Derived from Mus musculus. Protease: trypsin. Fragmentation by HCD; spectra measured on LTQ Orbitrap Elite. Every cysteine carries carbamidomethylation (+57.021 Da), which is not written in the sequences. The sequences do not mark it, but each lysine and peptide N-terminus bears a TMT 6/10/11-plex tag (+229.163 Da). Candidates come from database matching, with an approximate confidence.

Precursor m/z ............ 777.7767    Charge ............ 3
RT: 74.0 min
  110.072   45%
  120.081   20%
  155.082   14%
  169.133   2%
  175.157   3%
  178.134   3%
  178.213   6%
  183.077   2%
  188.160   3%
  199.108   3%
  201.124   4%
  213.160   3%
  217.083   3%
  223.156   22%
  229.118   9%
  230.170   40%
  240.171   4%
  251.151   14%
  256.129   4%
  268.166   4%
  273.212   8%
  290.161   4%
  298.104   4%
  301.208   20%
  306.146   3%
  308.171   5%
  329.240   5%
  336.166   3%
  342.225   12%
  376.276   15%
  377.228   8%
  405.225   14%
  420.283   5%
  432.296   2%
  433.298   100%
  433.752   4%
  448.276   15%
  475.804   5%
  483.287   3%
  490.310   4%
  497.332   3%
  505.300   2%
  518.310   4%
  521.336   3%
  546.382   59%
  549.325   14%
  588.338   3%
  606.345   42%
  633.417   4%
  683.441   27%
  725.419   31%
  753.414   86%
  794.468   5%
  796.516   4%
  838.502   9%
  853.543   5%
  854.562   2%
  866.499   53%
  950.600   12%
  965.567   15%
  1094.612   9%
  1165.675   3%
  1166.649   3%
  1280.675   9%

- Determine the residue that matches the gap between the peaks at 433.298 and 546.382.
  Between the peaks lies a gap of 113.084, matching leucine or isoleucine (L/I), for which the residue mass is 113.084.

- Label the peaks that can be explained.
  376.276 y1 +K; 433.298 y2 +G; 546.382 y3 +I; 683.441 y4 +H; 342.225 y4++; 853.543 y6 +GI; 950.600 y7 +P; 475.804 y7++; 301.208 b1 +A; 448.276 b2 +F; 549.325 b3 +T; 606.345 b4 +G; 753.414 b5 +F; 866.499 b6 +I; 965.567 b7 +V; 1094.612 b8 +E; 1280.675 b10 +AD; 588.338 b4-H2O; 273.212 a1; 420.283 a2; 725.419 a5; 838.502 a6; 155.082 internal-PG; 199.108 internal-TP; 201.124 internal-VE-CO; 213.160 internal-IV; 217.083 internal-DT; 223.156 internal-IH-CO; 229.118 internal-VE; 251.151 internal-IH; 256.129 internal-TPG; 268.166 internal-PGI; 306.146 internal-FTG; 308.171 internal-GIH; 405.225 internal-PGIH; 518.310 internal-PGIHI; 110.072 H immonium; 120.081 F immonium; 230.170 intact tag

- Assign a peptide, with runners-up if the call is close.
  AFTGFIVEADTPGIHIGK
Certainty: 99%
Close rivals: n/a

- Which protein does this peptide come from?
  Medium-chain specific acyl-CoA dehydrogenase, mitochondrial (Acadm, P45952), residues 218 to 235.